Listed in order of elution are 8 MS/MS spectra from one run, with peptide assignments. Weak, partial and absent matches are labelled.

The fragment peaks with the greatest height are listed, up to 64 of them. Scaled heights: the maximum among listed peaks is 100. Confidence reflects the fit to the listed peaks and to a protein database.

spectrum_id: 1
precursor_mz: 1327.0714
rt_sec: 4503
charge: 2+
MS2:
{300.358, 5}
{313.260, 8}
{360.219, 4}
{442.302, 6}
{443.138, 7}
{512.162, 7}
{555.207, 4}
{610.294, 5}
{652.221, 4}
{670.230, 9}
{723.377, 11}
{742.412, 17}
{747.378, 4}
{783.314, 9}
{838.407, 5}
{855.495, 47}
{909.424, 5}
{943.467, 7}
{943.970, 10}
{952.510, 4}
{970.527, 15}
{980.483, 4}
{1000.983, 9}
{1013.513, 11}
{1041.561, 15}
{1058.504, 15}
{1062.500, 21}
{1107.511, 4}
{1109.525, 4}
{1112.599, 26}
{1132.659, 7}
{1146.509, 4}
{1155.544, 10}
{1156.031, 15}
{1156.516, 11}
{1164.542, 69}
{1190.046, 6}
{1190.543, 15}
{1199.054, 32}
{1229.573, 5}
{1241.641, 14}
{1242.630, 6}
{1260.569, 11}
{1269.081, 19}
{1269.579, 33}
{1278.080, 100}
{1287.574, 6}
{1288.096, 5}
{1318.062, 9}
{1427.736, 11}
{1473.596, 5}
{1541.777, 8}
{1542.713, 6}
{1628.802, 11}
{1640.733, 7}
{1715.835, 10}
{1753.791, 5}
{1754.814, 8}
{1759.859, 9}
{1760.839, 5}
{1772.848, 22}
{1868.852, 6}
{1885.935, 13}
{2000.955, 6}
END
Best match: SAS(+79.97)PDDDLGSSNWEAADLGNEER(+6.02)K(+4.03) (confident)
Precursor error: +2.3 ppm
Backbone bonds with an ion: 17 of 23
Organism: Homo sapiens
Order not shown by the fragments: S1-S3, P4-D5, G19-E21, R23-K24
Peak identities:
313.260 y2
442.302 y3
742.412 y6
855.495 y7
970.527 y8
1041.561 y9
1112.599 y10
1241.641 y11
1427.736 y12
1541.777 y13
1628.802 y14
1715.835 y15
1772.848 y16
1885.935 y17
943.467 y17(2+)
2000.955 y18
1000.983 y18(2+)
1058.504 y19(2+)
1164.542 y21(2+)
952.510 y8-18
1754.814 y16-18
1107.511 y20-17(2+)
1155.544 y21-18(2+)
1156.031 y21-17(2+)
1199.054 y22-98(2+)
555.207 b6-98
670.230 b7-98
783.314 b8-98
1278.080 p-98(2+)
1318.062 p-18(2+)
943.970 y17(2+) iso1

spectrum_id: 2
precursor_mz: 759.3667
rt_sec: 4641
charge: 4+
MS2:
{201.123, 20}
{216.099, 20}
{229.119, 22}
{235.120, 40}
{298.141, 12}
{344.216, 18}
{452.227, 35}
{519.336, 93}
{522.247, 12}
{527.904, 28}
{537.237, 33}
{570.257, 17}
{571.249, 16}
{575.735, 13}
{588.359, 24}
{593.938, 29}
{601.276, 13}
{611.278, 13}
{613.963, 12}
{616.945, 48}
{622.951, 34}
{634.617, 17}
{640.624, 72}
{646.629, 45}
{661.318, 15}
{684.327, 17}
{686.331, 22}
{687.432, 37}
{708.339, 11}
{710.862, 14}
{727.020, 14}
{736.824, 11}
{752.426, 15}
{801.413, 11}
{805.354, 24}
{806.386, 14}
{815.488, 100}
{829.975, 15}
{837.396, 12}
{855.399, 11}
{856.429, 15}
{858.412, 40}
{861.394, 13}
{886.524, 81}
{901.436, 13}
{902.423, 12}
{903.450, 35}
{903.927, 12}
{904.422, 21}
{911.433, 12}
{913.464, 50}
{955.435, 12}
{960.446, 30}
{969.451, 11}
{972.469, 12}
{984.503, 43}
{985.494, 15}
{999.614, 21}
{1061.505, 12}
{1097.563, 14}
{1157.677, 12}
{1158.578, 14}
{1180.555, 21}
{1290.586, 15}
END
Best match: HPPEQTNGVHT(+79.97)PPHVASALAGAVS(+79.97)PGALR(+6.02) (fairly confident)
Precursor error: +1.9 ppm
Backbone bonds with an ion: 14 of 28
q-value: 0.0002
Organism: Homo sapiens
Order not shown by the fragments: H1-P2, P3-G8, H10-P13, A22-V23, P25-R29
Peak identities:
519.336 y5
686.331 y6
856.429 y8
913.464 y9
984.503 y10
1097.563 y11
235.120 b2
861.394 b8
960.446 b9
736.824 b13(2+)
805.354 b14(2+)
537.237 b14(3+)
570.257 b15(3+)
593.938 b16(3+)
622.951 b17(3+)
969.451 b18(2+)
646.629 b18(3+)
684.327 b19(3+)
1061.505 b20(2+)
727.020 b21(3+)
588.359 y6-98
687.432 y7-98
344.216 y7-98(2+)
815.488 y9-98
886.524 y10-98
999.614 y11-98
1157.677 y13-98
829.975 y18-98(2+)
1180.555 b11-98
216.099 internal TN

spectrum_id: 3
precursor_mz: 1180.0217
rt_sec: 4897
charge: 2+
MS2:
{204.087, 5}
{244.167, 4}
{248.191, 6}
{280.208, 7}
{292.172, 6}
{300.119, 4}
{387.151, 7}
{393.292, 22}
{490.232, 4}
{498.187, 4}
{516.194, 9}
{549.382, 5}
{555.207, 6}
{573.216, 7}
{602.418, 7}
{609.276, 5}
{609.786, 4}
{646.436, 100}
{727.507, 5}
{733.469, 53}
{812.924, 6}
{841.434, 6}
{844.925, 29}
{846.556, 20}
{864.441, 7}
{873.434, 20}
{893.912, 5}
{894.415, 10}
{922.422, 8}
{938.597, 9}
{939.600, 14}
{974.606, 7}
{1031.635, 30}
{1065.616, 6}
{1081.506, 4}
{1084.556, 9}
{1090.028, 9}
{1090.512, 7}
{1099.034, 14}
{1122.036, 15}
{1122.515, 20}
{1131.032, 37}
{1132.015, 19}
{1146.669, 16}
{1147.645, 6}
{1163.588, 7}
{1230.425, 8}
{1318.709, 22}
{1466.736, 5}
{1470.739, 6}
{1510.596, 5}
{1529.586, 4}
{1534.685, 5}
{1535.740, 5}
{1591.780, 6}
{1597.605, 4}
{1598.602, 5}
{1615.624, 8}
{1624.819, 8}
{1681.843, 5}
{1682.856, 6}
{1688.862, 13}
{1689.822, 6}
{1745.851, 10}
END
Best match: SPSDEGPGS(+79.97)M(+15.99)GDDGQLSPGVLVR(+6.02) (confident)
Precursor error: +6.2 ppm
Backbone bonds with an ion: 13 of 22
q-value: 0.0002
Organism: Homo sapiens
Order not shown by the fragments: S1-D4, P7-M10, G11-D12, G19-V20, V22-R23
Peak identities:
280.208 y2
393.292 y3
549.382 y5
646.436 y6
733.469 y7
846.556 y8
974.606 y9
1031.635 y10
1146.669 y11
1318.709 y13
893.912 y17(2+)
922.422 y18(2+)
387.151 b4
516.194 b5
573.216 b6
1591.780 y16-98
844.925 y17-98(2+)
1745.851 y18-98
873.434 y18-98(2+)
498.187 b5-18
555.207 b6-18
1230.425 b13-98
1615.624 b17-98
1131.032 p-98(2+)
300.119 internal PSD
894.415 y17(2+) iso1

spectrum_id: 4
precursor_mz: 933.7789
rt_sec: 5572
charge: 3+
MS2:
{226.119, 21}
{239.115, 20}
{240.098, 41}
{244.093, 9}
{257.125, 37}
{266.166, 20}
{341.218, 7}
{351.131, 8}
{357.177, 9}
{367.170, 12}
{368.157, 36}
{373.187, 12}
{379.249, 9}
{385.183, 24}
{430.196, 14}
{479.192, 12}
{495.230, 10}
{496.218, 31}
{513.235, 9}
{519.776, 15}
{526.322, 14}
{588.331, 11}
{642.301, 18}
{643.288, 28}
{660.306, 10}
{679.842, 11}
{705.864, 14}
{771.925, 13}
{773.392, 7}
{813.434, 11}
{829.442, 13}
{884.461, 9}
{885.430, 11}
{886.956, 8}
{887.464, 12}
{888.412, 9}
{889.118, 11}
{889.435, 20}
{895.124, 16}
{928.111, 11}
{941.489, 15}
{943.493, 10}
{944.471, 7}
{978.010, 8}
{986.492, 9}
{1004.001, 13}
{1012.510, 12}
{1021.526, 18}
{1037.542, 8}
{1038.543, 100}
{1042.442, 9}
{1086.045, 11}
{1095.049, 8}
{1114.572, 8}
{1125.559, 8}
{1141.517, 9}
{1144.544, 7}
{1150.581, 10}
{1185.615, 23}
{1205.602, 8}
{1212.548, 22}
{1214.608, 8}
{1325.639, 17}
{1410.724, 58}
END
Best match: QQQQFSS(+79.97)LDDK(+4.03)PQFPGASAEFIDK(+4.03) (fairly confident); or QQQQFS(+79.97)SLDDK(+4.03)PQFPGASAEFIDK(+4.03) (doubtful)
Too few site-determining ions to place the modification firmly.
Precursor error: +3.9 ppm
Backbone bonds with an ion: 17 of 23
Organism: Homo sapiens
Order not shown by the fragments: S6-S7, P12-Q13, S18-E20, D23-K24
Peak identities (top candidate):
266.166 y2
379.249 y3
526.322 y4
813.434 y7
884.461 y8
941.489 y9
1038.543 y10
519.776 y10(2+)
1185.615 y11
1410.724 y13
705.864 y13(2+)
771.925 y14(2+)
829.442 y15(2+)
886.956 y16(2+)
943.493 y17(2+)
257.125 b2
385.183 b3
513.235 b4
660.306 b5
1021.526 y10-17
978.010 y18-98(2+)
1095.049 y20-98(2+)
239.115 b2-18
240.098 b2-17
367.170 b3-18
368.157 b3-17
495.230 b4-18
496.218 b4-17
642.301 b5-18
643.288 b5-17
928.111 p-17(3+)
226.119 internal PQ
373.187 internal PQF
887.464 y16(2+) iso1

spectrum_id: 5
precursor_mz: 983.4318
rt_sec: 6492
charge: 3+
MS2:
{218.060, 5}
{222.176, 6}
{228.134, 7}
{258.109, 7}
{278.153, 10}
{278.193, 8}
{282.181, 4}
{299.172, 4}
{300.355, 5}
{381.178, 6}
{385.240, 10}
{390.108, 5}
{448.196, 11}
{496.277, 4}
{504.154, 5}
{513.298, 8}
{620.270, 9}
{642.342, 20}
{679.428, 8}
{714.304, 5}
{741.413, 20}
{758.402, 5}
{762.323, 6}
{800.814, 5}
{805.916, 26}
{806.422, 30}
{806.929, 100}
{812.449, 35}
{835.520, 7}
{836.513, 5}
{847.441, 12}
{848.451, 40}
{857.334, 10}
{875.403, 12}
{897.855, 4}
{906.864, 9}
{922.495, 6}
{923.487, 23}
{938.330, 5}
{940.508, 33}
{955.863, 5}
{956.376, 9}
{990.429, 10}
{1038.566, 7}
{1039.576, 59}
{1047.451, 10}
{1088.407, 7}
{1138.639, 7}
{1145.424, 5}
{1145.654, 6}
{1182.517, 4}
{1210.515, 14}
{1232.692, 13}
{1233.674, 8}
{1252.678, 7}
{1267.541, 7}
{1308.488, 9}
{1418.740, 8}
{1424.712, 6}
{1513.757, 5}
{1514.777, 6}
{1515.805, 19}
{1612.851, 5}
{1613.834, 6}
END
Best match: FYHS(+79.97)TGSLNGYGC(+57.02)GDNVVQAVEQYAK(+4.03) (tentative); or FYHSTGS(+79.97)LNGYGC(+57.02)GDNVVQAVEQYAK(+4.03) (doubtful); or FYHST(+79.97)GSLNGYGC(+57.02)GDNVVQAVEQYAK(+4.03) (doubtful); or FYHSTGSLNGY(+79.97)GC(+57.02)GDNVVQAVEQYAK(+4.03) (doubtful)
Too few site-determining ions to place the modification firmly.
Organism: Homo sapiens
Peak identities (top candidate):
222.176 y2
385.240 y3
513.298 y4
642.342 y5
741.413 y6
812.449 y7
940.508 y8
1039.576 y9
1138.639 y10
1252.678 y11
448.196 b3
496.277 y4-17
922.495 y8-18
923.487 y8-17
762.323 b7-98
875.403 b8-98
299.172 internal VQA
390.108 internal GC(+57.02)GD

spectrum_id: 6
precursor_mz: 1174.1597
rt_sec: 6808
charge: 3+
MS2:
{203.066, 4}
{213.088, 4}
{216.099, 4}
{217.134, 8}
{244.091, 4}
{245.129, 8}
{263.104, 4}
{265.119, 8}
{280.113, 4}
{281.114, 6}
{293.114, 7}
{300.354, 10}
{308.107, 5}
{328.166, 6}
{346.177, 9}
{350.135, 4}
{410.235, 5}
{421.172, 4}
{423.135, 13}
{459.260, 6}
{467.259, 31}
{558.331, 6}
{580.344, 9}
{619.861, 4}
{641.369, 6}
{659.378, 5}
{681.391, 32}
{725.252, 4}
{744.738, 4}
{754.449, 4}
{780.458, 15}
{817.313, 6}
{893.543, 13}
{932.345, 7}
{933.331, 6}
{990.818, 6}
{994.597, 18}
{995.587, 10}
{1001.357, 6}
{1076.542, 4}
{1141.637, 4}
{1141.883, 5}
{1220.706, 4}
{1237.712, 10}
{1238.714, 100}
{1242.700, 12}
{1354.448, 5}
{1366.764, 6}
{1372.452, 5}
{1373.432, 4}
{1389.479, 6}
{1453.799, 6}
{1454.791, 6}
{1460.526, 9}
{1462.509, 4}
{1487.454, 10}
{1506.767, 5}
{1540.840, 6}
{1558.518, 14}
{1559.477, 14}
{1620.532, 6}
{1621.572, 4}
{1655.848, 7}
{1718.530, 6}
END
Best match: YEQDSGHDS(+79.97)GSEDAC(+57.02)FDSSQPFTLVTIGMQK(+4.03) (tentative); or YEQDSGHDSGS(+79.97)EDAC(+57.02)FDSSQPFTLVTIGMQK(+4.03) (doubtful)
Too few site-determining ions to place the modification firmly.
Organism: Homo sapiens
Peak identities (top candidate):
410.235 y3
467.259 y4
580.344 y5
681.391 y6
780.458 y7
893.543 y8
994.597 y9
1238.714 y11
619.861 y11(2+)
1366.764 y12
1453.799 y13
1540.840 y14
1655.848 y15
293.114 b2
421.172 b3
817.313 b7
932.345 b8
1372.452 b12
1487.454 b13
1558.518 b14
1718.530 b15
990.818 b17(2+)
1141.883 b20(2+)
1220.706 y11-18
1001.357 b9-98
1389.479 b13-98
1460.526 b14-98
1620.532 b15-98
265.119 a2
203.066 internal DS
216.099 internal SQ
217.134 internal PF-28
244.091 internal QD
245.129 internal PF
263.104 internal FD
280.113 internal C(+57.02)F-28
308.107 internal C(+57.02)F
328.166 internal PFT-18
346.177 internal PFT
350.135 internal FDS
423.135 internal C(+57.02)FD
459.260 internal PFTL
558.331 internal PFTLV
659.378 internal PFTLVT
1454.791 y13 iso1

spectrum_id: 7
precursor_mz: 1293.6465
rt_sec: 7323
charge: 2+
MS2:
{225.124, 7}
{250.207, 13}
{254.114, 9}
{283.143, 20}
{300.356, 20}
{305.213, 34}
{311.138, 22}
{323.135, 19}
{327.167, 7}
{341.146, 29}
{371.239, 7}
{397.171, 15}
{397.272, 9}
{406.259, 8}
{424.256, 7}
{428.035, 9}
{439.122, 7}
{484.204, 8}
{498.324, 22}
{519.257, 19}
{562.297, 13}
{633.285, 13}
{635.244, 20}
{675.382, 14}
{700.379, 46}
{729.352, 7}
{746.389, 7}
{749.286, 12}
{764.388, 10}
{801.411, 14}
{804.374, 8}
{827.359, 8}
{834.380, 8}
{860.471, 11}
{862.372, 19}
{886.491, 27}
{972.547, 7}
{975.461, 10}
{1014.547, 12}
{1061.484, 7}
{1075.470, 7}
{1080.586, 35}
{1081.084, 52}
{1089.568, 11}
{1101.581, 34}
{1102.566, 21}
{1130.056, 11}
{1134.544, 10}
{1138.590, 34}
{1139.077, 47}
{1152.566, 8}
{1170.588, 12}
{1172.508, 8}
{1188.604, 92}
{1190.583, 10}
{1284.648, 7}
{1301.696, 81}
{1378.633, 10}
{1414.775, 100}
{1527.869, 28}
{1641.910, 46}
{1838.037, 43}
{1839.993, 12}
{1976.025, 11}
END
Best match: YFPSSS(+79.97)PVNILLSSQSVSDTFVK(+4.03) (tentative); or YFPSS(+79.97)SPVNILLSSQSVSDTFVK(+4.03) (doubtful); or YFPS(+79.97)SSPVNILLSSQSVSDTFVK(+4.03) (doubtful)
Too few site-determining ions to place the modification firmly.
Organism: Homo sapiens
Peak identities (top candidate):
250.207 y2
397.272 y3
498.324 y4
700.379 y6
886.491 y8
1014.547 y9
1101.581 y10
1188.604 y11
1301.696 y12
1414.775 y13
1527.869 y14
1641.910 y15
1838.037 y17
1138.590 y21(2+)
311.138 b2
1172.508 b10
1170.588 y11-18
1089.568 y21-98(2+)
1130.056 y21-17(2+)
283.143 a2
1284.648 p-18(2+)
424.256 internal PVNI
439.122 internal PSSS(+79.97)
635.244 internal PSSS(+79.97)PV

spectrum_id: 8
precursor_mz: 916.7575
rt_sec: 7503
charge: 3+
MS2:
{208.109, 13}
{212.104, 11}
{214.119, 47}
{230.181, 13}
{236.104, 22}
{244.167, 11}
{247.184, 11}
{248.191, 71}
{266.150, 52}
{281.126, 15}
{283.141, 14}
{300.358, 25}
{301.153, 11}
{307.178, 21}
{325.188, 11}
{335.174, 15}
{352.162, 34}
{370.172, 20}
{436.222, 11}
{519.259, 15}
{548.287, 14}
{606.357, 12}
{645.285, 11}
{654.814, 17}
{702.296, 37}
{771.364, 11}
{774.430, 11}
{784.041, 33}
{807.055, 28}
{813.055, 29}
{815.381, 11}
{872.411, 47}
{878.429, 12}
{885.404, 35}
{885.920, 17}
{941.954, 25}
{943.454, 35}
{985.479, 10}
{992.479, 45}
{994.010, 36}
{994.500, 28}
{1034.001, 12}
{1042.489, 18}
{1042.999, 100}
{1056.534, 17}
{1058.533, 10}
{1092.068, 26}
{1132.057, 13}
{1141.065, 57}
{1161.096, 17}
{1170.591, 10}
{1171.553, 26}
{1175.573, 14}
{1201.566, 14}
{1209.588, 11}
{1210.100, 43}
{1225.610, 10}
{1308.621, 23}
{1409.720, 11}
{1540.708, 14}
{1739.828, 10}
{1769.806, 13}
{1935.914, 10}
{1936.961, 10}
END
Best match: AAASS(+79.97)PVTTLTQTMHDLAGLGSET(+79.97)PK(+4.03) (leaning); or AAASS(+79.97)PVTTLTQTMHDLAGLGS(+79.97)ETPK(+4.03) (doubtful)
Too few site-determining ions to place the modification firmly.
Organism: Homo sapiens
Peak identities (top candidate):
248.191 y2
645.285 y5
702.296 y6
815.381 y7
872.411 y8
943.454 y9
1056.534 y10
1171.553 y11
1308.621 y12
654.814 y12(2+)
1540.708 y14
1769.806 y16
885.404 y16(2+)
941.954 y17(2+)
992.479 y18(2+)
1042.999 y19(2+)
1141.065 y21(2+)
214.119 b3
301.153 b4
230.181 y2-18
774.430 y8-98
994.010 y19-98(2+)
1034.001 y19-18(2+)
1092.068 y21-98(2+)
1132.057 y21-18(2+)
1175.573 y22-98(2+)
283.141 b4-18
370.172 b5-98

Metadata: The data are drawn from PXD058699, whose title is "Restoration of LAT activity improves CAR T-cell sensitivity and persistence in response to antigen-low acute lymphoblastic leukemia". Organism(s): Homo sapiens. Conditions of this sample: strain: Jurkat (CD22BBz CAR clone) co-incubated with NALM6; material: cells; time: 15 min co-incubation; extract: phosphopeptides (TiO2 and Fe-NTA enrichment); fraction: high pH fraction 11. Enzyme: trypsin. Peptides were fragmented with HCD and the spectra were recorded on Q Exactive HF-X.